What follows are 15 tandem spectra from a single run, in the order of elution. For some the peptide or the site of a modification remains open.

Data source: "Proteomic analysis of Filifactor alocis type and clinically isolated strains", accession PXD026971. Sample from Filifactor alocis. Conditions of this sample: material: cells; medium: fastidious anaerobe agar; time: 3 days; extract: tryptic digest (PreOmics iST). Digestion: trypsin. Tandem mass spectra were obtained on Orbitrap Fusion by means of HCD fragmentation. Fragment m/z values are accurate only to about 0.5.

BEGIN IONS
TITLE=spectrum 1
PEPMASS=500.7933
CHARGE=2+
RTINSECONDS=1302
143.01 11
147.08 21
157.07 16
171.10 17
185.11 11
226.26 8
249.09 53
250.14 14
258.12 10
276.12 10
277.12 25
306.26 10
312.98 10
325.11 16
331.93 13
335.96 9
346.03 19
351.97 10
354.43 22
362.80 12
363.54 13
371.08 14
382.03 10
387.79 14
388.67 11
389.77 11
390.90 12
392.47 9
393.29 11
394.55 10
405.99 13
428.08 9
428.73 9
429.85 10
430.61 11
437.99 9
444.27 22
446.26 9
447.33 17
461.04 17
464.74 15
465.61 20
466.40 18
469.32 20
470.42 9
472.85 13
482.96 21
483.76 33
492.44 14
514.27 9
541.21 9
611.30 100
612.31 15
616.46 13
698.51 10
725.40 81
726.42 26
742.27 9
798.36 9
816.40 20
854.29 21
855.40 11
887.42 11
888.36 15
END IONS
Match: IAAERAIEK
Confidence in the match: very strong, 99%
Assigned peaks:
147.08	y1
157.07	a2
185.11	b2
258.12	y2-H2O
276.12	y2
444.27	y8²⁺
541.21	b5
616.46	y5
725.40	b7
726.42	b7 M+1
816.40	y7
887.42	y8

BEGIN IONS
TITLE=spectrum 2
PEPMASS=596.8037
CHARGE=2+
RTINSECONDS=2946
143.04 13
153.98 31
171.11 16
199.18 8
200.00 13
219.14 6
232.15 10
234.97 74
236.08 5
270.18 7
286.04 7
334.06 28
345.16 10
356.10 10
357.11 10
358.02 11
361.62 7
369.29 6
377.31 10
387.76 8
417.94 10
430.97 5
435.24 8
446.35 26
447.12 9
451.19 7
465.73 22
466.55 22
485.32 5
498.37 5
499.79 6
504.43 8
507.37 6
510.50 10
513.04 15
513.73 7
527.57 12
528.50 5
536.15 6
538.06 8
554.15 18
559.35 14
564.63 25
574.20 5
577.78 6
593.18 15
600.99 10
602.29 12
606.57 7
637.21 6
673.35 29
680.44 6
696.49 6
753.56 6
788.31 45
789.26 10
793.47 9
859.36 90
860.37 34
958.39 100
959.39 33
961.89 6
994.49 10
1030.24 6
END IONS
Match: SM[Oxidation]VADNITLGR
Confidence in the match: very strong, 99%
Assigned peaks:
232.15	y2
234.97	b2
334.06	b3
345.16	y3
559.35	y5
673.35	y6
788.31	y7
789.26	y7 M+1
859.36	y8
860.37	y8 M+1
958.39	y9
959.39	y9 M+1

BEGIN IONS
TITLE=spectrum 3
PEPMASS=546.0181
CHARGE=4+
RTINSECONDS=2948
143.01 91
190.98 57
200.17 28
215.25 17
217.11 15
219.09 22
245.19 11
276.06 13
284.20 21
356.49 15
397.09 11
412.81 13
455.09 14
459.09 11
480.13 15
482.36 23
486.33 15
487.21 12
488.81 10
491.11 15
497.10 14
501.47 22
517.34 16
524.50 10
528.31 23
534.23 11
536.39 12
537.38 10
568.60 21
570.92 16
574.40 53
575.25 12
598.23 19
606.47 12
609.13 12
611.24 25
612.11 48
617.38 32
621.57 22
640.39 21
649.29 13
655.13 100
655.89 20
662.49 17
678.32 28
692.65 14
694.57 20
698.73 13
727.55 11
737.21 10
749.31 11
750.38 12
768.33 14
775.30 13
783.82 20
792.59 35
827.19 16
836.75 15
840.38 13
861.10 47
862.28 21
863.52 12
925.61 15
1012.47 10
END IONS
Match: SMIEHNDITKEDEELLHK
Confidence in the match: very strong, 99%
Assigned peaks:
143.01	y2²⁺
190.98	a2
219.09	b2
284.20	y2
397.09	y3
570.92	y9²⁺
574.40	y14³⁺
598.23	b5
617.38	y15³⁺
621.57	y10²⁺
655.13	y16³⁺
750.38	y6-H2O
768.33	y6
792.59	y13²⁺
827.19	b7
836.75	b14²⁺
861.10	y14²⁺
925.61	y15²⁺
1012.47	y8

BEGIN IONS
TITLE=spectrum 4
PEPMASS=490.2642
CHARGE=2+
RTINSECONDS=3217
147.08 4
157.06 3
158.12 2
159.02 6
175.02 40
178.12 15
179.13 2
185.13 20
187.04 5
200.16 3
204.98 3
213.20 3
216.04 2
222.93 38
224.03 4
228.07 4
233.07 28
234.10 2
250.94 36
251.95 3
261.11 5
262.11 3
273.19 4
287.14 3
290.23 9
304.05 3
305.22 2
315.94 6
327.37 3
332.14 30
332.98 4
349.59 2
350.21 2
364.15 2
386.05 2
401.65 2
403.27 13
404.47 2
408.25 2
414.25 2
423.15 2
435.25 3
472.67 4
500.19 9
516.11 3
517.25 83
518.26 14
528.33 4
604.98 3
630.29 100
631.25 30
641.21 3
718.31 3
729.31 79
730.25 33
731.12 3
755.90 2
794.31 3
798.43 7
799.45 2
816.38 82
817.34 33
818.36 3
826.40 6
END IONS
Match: YSVINIDR
Confidence in the match: very strong, 99%
Assigned peaks:
157.06	y1-H2O
175.02	y1
222.93	a2
233.07	b2-H2O
250.94	b2
290.23	y2
332.14	b3-H2O
350.21	b3
403.27	y3
500.19	y4-NH3
517.25	y4
518.26	y4 M+1
630.29	y5
631.25	y5 M+1
729.31	y6
730.25	y6 M+1
798.43	y7-H2O
816.38	y7
817.34	y7 M+1

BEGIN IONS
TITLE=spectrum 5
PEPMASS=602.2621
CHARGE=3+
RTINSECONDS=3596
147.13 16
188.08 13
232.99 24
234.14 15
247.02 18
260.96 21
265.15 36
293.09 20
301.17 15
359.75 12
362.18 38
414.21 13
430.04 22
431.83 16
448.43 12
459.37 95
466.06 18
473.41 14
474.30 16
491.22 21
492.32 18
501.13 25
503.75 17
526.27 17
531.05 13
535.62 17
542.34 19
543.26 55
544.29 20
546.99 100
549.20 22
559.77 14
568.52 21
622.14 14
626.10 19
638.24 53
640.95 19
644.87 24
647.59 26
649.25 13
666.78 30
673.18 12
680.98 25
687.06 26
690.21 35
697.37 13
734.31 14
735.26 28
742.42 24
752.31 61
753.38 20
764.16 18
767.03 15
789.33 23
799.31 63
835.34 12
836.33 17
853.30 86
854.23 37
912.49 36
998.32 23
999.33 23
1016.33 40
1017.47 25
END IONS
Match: MENGEEVYTNFENTK
Confidence in the match: very strong, 99%
Assigned peaks:
147.13	y1
232.99	a2
260.96	b2
362.18	y3
491.22	y4
638.24	y5
673.18	b6-NH3
690.21	b6
734.31	y6-H2O
735.26	y6-NH3
752.31	y6
753.38	y6 M+1
789.33	b7
836.33	y7-NH3
853.30	y7
854.23	y7 M+1
1016.33	y8
1017.47	y8 M+1

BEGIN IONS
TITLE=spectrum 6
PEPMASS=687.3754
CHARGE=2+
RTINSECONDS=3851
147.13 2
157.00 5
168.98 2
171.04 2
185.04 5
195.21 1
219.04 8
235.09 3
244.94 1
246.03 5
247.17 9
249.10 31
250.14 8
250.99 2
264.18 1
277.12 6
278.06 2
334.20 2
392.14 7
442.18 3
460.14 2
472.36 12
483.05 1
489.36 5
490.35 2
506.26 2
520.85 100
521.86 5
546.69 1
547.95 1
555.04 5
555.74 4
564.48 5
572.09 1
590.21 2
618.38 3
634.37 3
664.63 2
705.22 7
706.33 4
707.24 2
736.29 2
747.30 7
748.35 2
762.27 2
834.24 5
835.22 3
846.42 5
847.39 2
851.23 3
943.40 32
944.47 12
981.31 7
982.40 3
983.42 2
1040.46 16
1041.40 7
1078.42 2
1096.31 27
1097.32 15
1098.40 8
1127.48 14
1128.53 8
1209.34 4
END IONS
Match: VFSPPVLQETTR
Confidence in the match: very strong, 99%
Assigned peaks:
157.00	y1-H2O
219.04	a2
247.17	b2
472.36	y8²⁺
520.85	y9²⁺
747.30	y6
748.35	y6 M+1
846.42	y7
847.39	y7 M+1
943.40	y8
944.47	y8 M+1
1040.46	y9
1041.40	y9 M+1
1127.48	y10
1128.53	y10 M+1

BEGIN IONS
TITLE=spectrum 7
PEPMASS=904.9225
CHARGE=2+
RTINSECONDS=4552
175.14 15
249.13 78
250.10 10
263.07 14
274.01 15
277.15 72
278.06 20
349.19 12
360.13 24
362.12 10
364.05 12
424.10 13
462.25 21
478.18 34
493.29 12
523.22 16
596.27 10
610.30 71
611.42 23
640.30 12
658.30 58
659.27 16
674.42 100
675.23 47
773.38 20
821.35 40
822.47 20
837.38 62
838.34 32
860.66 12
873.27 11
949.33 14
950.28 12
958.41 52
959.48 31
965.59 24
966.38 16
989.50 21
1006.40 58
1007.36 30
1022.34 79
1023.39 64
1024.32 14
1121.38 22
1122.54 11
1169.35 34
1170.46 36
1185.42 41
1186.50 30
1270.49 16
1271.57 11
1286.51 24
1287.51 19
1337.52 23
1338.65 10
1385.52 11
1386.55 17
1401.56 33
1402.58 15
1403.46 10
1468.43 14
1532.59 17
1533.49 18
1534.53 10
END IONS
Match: YLM[Oxidation]DTYGQYPVGMVR
Confidence in the match: moderate, 70%
Runners-up: YLMDTYGQYPVGM[Oxidation]VR [very weak, 30%]
Localization is not certain.
Assigned peaks under the best match:
175.14	y1
249.13	a2
274.01	y2
277.15	b2
424.10	b3
462.25	y4
640.30	b5 or y6-H2O
658.30	y6
659.27	y6 M+1
821.35	y7
822.47	y7 M+1
949.33	y8
989.50	y9-NH3
1006.40	y9
1007.36	y9 M+1
1169.35	y10
1270.49	y11
1271.57	y11 M+1
1385.52	y12
1386.55	b12-H2O
1532.59	y13
1533.49	y13 M+1

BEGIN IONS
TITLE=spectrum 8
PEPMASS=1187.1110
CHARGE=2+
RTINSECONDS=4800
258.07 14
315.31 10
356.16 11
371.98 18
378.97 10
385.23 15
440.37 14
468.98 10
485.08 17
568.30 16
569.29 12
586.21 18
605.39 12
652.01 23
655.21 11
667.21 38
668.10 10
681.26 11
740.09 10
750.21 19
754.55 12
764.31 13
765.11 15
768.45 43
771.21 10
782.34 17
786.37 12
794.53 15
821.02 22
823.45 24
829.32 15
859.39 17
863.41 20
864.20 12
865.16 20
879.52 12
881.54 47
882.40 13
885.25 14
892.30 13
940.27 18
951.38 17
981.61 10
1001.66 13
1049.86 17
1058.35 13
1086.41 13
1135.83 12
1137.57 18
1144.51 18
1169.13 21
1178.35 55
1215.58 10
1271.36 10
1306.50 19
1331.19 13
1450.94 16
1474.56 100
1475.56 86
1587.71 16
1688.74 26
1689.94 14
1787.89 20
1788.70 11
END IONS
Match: GGEQLTVTLPAGIAWNETEMKK
Confidence in the match: strong, 90%
Assigned peaks:
258.07	y2-NH3
371.98	b4
485.08	b5
568.30	b6-H2O
586.21	b6
667.21	b7-H2O
668.10	b7-H2O M+1
786.37	b8
794.53	y14²⁺
1001.66	y18²⁺
1178.35	precursor-H2O²⁺
1306.50	y11
1474.56	y13
1475.56	y13 M+1
1587.71	y14
1688.74	y15
1787.89	y16
1788.70	y16 M+1

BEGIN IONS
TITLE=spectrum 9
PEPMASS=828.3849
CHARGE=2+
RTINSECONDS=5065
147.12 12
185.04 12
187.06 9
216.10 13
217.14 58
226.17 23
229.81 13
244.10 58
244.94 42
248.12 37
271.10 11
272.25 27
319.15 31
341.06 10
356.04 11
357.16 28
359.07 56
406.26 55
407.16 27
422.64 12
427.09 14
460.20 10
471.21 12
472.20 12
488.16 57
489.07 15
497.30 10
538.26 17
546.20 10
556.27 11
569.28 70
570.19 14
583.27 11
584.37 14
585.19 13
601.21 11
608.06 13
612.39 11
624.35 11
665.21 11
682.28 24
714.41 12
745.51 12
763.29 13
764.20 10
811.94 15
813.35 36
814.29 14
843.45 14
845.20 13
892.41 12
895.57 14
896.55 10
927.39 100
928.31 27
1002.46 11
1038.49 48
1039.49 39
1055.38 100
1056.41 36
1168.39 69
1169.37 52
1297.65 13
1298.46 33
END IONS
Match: DENELQNMLYSATK
Confidence in the match: very strong, 99%
Assigned peaks:
147.12	y1
217.14	a2
248.12	y2
319.15	y3
341.06	b3-H2O
359.07	b3
406.26	y4
460.20	a4
471.21	b4-NH3
488.16	b4
489.07	b4 M+1
569.28	y5
570.19	y5 M+1
583.27	b5-H2O
601.21	b5
665.21	y6-NH3
682.28	y6
813.35	y7
814.29	y7 M+1
927.39	y8
928.31	y8 M+1
1038.49	y9-NH3
1039.49	y9-NH3 M+1
1055.38	y9
1056.41	y9 M+1
1168.39	y10
1169.37	y10 M+1
1297.65	y11

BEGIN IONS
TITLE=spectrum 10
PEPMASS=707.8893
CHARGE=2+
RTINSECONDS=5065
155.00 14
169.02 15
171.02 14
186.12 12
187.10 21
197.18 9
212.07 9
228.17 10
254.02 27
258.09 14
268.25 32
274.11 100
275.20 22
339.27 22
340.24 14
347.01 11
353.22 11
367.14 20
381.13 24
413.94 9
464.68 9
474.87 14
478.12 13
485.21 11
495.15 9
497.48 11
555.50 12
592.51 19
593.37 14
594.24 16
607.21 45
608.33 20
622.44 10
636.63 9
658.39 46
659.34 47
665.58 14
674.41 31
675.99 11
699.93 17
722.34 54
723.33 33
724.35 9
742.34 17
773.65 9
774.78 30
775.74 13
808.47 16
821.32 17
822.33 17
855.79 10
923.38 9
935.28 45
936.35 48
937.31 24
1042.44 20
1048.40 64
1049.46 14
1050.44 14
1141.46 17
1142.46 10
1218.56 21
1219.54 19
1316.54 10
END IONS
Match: VPGIINVDFADVR
Confidence in the match: very strong, 99%
Assigned peaks:
169.02	a2
197.18	b2
254.02	b3
274.11	y2
367.14	b4
594.24	b6
607.21	y5
608.33	y5 M+1
658.39	y12²⁺
722.34	y6
723.33	y6 M+1
808.47	b8
821.32	y7
935.28	y8
1048.40	y9
1049.46	y9 M+1
1141.46	b11
1142.46	b11 M+1
1218.56	y11
1219.54	y11 M+1

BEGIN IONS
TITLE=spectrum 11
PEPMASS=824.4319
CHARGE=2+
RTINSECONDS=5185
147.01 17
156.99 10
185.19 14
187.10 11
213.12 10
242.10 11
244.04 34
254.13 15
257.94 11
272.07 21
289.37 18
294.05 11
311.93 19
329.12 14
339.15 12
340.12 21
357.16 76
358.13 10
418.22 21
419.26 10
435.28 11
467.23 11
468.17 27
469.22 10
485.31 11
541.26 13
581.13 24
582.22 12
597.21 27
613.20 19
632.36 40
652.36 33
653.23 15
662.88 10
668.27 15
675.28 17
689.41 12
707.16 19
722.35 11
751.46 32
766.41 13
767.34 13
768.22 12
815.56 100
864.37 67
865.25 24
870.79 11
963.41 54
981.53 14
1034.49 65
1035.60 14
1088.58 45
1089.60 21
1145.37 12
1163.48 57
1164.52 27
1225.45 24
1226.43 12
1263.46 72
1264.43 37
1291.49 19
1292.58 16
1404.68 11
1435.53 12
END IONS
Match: QDLQEAVLVAYEAAK
Confidence in the match: very strong, 99%
Assigned peaks:
147.01	y1
244.04	b2
272.07	y3-NH3
289.37	y3
329.12	a3
339.15	b3-H2O
340.12	b3-NH3
357.16	b3
358.13	b3 M+1
418.22	y4
467.23	b4-H2O
468.17	b4-NH3
469.22	b4-NH3 M+1
485.31	b4
581.13	y5
582.22	y5 M+1
597.21	b5-NH3
652.36	y6
653.23	y6 M+1
668.27	b6-NH3
751.46	y7
766.41	b7-H2O
767.34	b7-NH3
815.56	precursor-H2O²⁺
864.37	y8
865.25	y8 M+1
963.41	y9
1034.49	y10
1035.60	y10 M+1
1163.48	y11
1164.52	y11 M+1
1291.49	y12
1292.58	y12 M+1
1404.68	y13

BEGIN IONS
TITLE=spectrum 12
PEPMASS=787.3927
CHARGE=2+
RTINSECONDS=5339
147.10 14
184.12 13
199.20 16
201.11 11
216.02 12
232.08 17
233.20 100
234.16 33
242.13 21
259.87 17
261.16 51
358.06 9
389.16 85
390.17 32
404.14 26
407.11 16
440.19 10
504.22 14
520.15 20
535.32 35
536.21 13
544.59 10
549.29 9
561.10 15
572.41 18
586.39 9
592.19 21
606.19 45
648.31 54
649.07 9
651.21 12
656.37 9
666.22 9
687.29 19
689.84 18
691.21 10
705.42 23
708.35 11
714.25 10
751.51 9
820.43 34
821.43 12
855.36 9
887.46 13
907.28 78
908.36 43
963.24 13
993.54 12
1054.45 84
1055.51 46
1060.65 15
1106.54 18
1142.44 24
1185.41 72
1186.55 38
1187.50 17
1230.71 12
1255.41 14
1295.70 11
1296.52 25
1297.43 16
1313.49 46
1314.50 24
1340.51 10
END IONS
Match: FIQMFSDVAMGISK
Confidence in the match: very strong, 99%
Assigned peaks:
147.10	y1
216.02	y2-H2O
233.20	a2
261.16	b2
389.16	b3
404.14	y4
520.15	b4
535.32	y5
536.21	y5 M+1
606.19	y6
687.29	y7-H2O
705.42	y7
820.43	y8
821.43	y8 M+1
907.28	y9
908.36	y9 M+1
1054.45	y10
1055.51	y10 M+1
1185.41	y11
1186.55	y11 M+1
1296.52	y12-NH3
1297.43	y12-NH3 M+1
1313.49	y12
1314.50	y12 M+1
1340.51	b12

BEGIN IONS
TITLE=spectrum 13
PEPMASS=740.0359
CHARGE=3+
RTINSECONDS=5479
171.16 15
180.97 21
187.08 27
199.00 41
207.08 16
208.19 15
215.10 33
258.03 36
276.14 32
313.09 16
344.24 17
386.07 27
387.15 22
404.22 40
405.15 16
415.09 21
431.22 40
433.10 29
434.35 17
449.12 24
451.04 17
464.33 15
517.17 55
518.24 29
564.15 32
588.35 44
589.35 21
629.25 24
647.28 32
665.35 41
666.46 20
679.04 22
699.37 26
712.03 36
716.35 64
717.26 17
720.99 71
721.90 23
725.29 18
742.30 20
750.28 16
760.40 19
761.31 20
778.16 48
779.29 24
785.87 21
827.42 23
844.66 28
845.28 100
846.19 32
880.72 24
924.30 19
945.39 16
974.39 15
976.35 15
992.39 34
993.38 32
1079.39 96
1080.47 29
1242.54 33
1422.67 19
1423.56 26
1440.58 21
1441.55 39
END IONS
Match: ITSFSEIPTYSFEQALQEK
Confidence in the match: very strong, 99%
Assigned peaks:
187.08	a2
215.10	b2
276.14	y2
386.07	y3-H2O
404.22	y3
431.22	b4-H2O
449.12	b4
517.17	y4
588.35	y5
589.35	y5 M+1
647.28	b6-H2O
665.35	b6
666.46	b6 M+1
699.37	y6-NH3
716.35	y6
717.26	y6 M+1
720.99	y12²⁺
750.28	a7
760.40	b7-H2O
778.16	b7
779.29	b7 M+1
827.42	y7-H2O
845.28	y7
846.19	y7 M+1
974.39	y8-H2O
976.35	b9
992.39	y8
1079.39	y9
1080.47	y9 M+1
1242.54	y10
1422.67	y12-H2O
1440.58	y12

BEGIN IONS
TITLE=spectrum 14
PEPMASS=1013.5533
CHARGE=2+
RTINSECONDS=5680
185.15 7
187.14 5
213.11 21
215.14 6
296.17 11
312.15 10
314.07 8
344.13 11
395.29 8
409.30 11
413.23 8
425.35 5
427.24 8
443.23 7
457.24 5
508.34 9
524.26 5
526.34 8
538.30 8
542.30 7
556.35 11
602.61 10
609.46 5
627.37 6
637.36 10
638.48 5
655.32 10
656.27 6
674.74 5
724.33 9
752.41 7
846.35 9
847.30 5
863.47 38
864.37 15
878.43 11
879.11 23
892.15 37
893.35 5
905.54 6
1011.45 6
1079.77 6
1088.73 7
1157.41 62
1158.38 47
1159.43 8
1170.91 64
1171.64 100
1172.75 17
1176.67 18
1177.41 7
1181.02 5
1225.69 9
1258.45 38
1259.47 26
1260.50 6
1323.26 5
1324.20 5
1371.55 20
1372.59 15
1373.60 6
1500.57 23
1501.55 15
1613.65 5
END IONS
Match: VLVTLEITPDVLQEAEEK
Confidence in the match: strong, 90%
Assigned peaks:
185.15	a2
213.11	b2
312.15	b3
413.23	b4
508.34	b5-H2O
526.34	b5
627.37	a6
637.36	b6-H2O
638.48	b6-H2O M+1
655.32	b6
846.35	y7
847.30	y7 M+1
1157.41	y10
1158.38	y10 M+1
1258.45	y11
1259.47	y11 M+1
1371.55	y12
1372.59	y12 M+1
1500.57	y13
1501.55	y13 M+1
1613.65	y14

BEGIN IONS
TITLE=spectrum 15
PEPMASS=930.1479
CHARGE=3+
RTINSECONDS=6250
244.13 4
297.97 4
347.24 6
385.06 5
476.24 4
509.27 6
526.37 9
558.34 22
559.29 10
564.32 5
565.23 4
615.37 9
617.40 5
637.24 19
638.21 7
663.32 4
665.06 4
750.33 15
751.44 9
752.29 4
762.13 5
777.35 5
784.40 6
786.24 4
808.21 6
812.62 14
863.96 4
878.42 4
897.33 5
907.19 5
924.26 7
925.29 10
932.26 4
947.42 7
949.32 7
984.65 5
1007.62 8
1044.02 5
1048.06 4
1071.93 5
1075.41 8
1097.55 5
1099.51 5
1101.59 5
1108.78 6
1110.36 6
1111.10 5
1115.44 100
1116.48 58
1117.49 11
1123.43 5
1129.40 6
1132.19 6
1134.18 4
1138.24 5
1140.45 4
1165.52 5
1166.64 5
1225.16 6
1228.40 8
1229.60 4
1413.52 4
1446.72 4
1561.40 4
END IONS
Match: VFMGEVNFPSGPLGQIPAEQLTESLK
Confidence in the match: strong, 90%
Assigned peaks:
347.24	y3
476.24	y4
558.34	y10²⁺
564.32	b5
663.32	b6
777.35	b7
812.62	y15²⁺
907.19	b8-NH3
947.42	y8
1115.44	y10
1116.48	y10 M+1
1165.52	b11
1413.52	y13